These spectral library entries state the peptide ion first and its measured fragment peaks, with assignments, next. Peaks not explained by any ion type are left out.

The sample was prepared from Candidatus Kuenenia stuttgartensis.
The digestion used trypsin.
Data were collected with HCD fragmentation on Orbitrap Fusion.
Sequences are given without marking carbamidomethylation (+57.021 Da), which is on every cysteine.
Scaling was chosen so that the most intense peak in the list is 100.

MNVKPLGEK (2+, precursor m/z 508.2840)
129.103	34	y1-H2O
130.087	11	y1-NH3
147.114	19	y1
183.150	4	int. PL-CO
186.125	8	int. NV-CO
211.146	3	int. PL
214.120	5	int. NV
218.097	4	a2
228.172	7	int. VK
229.065	11	b2-NH3
246.092	65	b2
258.146	4	y2-H2O
333.179	15	y3
345.161	12	b3
385.744	3	y7++
397.210	14	int. PLGE
434.252	9	y8-NH3++
442.766	30	y8++
446.263	5	y4
499.773	5	precursor-NH3++
525.306	19	y5-H2O
543.316	100	y5
653.402	8	y6-H2O
671.412	50	y6
770.481	42	y7
867.498	8	y8-NH3
869.461	4	b8
884.524	31	y8
Confidence: high

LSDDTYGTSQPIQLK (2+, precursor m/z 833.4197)
129.103	5	y1-H2O
130.087	3	y1-NH3
136.076	4	imm. Y
147.114	8	y1
173.129	9	a2
201.125	14	b2
203.068	3	int. SD
217.083	5	int. DT
237.124	3	int. TY-CO
242.188	3	y2-H2O
260.198	13	y2
265.120	4	int. TY
298.141	7	b3-H2O
314.100	7	int. DDT-H2O
316.152	5	b3
318.095	9	int. SDD
332.111	10	int. DDT
339.204	17	int. QPI
370.247	9	y3-H2O
371.231	10	y3-NH3
388.258	19	y3
419.143	11	int. SDDT
431.179	13	b4
452.289	6	int. PIQL
504.232	4	a5
514.217	9	b5-H2O
532.228	11	b5
598.395	92	y5
677.281	6	b6-H2O
695.292	5	b6
709.427	9	y6-NH3
726.454	5	y6
813.487	29	y7
914.536	24	y8
953.547	9	y9-H2O
954.538	4	y9-NH3
971.557	100	y9
1116.610	6	y10-H2O
1134.621	53	y10
1235.668	15	y11
1350.696	7	y12
1465.723	7	y13
1552.755	4	y14
Confidence: high

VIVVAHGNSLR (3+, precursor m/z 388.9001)
158.093	5	y1-NH3
171.150	38	int. VV-CO
175.120	23	y1
181.109	12	int. AH-CO
185.166	90	a2
195.089	5	int. HG
199.145	20	int. VV
209.105	19	int. AH
213.161	25	b2
266.127	3	int. AHG
288.204	3	y2
294.218	3	b3-H2O
308.173	6	int. VAH
312.230	3	b3
342.185	78	y6++
375.237	3	y3
377.703	28	y7++
427.238	10	y8++
472.254	3	y4-NH3
476.772	7	y9++
489.280	9	y4
529.275	6	y5-NH3
546.302	100	y5
666.335	4	y6-NH3
683.362	43	y6
737.372	5	y7-NH3
754.399	69	y7
853.468	19	y8
Confidence: high

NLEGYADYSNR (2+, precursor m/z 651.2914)
136.077	9	imm. Y
175.120	6	y1
200.141	87	a2
211.109	10	b2-NH3
215.140	3	int. LE-CO
228.136	35	b2
243.135	3	int. LE
272.137	2	y2-NH3
289.164	3	y2
300.157	2	int. LEG
332.126	4	int. EGY-H2O
339.168	2	b3-H2O
340.152	6	b3-NH3
350.137	3	int. EGY
357.179	16	b3
376.196	8	y3
397.173	2	b4-NH3
414.200	3	b4
473.205	2	y8++
522.234	2	y4-NH3
539.260	42	y4
631.279	2	b6-NH3
654.288	24	y5
725.325	41	y6
888.390	20	y7
927.402	2	y8-H2O
928.384	3	y8-NH3
945.411	100	y8
1056.444	14	y9-H2O
1074.454	93	y9
Confidence: high